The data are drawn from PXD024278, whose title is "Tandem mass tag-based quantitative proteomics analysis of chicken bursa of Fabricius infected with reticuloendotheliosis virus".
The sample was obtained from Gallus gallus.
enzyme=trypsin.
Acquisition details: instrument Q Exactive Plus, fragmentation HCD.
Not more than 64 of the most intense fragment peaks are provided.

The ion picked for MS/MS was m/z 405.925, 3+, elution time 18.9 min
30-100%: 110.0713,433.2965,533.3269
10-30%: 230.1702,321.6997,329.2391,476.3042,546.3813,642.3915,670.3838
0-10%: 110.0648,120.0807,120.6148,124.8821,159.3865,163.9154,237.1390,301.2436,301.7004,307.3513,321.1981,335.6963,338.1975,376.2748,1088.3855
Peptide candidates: {"[TMT6plex]-VFGHIGK[TMT6plex]": 0.99}
Modifications: a TMT 6/10/11-plex tag on the N-terminus and a TMT 6/10/11-plex tag on K7; Chemical formula: C52[13C]8H96N12[15N]2O12; Calculated monoisotopic mass: 1214.7541 Da; Intensity explained: 88%; Bond coverage: 6 of 6; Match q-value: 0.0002; Residues the ladder does not order: none
Fragment annotation: 376.2748: y1 | 433.2965: y2 | 546.3813: y3 | 329.2391: b1 | 476.3042: b2 | 533.3269: b3 | 670.3838: b4 | 335.6963: b4^2 | 301.2436: a1 | 642.3915: a4 | 110.0713: immonium H | 120.0807: immonium F | 230.1702: intact tag